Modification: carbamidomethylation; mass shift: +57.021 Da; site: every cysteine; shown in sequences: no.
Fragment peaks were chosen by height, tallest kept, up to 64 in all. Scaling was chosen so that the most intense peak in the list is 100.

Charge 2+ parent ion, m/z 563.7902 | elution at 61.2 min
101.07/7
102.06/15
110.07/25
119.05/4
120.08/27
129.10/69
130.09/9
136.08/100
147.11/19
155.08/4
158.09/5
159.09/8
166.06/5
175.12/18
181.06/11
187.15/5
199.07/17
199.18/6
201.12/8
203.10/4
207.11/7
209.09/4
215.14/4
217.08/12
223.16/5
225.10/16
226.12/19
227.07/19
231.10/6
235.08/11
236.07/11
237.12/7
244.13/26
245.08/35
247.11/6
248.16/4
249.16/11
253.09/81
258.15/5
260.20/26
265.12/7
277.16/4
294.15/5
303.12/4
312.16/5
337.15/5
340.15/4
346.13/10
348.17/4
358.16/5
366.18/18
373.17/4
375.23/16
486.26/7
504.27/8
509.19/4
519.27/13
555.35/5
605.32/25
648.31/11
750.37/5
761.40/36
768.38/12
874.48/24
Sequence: DHILEWSAR
Certainty: 99%
Runners-up: none close
Modified residues: none
Precursor mass error: +8.1 ppm
Backbone bonds with an ion: 5 of 8
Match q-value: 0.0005
Matched peaks: 253.09 = b2 | 761.40 = y6 | 110.07 = imm(H) | 874.48 = y7 | 366.18 = b3 | 175.12 = y1 | 225.10 = a2 | 102.06 = imm(E) | 519.27 = y4 | 648.31 = y5 | 235.08 = b2-H2O | 159.09 = imm(W) | 158.09 = y1-NH3 | 348.17 = b3-H2O
Probable co-eluting peptide: EDLYTEDKI, 2+, precursor 563.27. Ions: 245.08 = b2 | 260.20 = y2 | 358.16 = b3 | 375.23 = y3 | 504.27 = y4 | 605.32 = y5 | 768.38 = y6

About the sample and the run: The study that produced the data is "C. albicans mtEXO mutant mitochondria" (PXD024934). Source organism: Candida albicans. Proteolytic enzyme: trypsin. Fragmentation by HCD; spectra measured on LTQ Orbitrap Elite.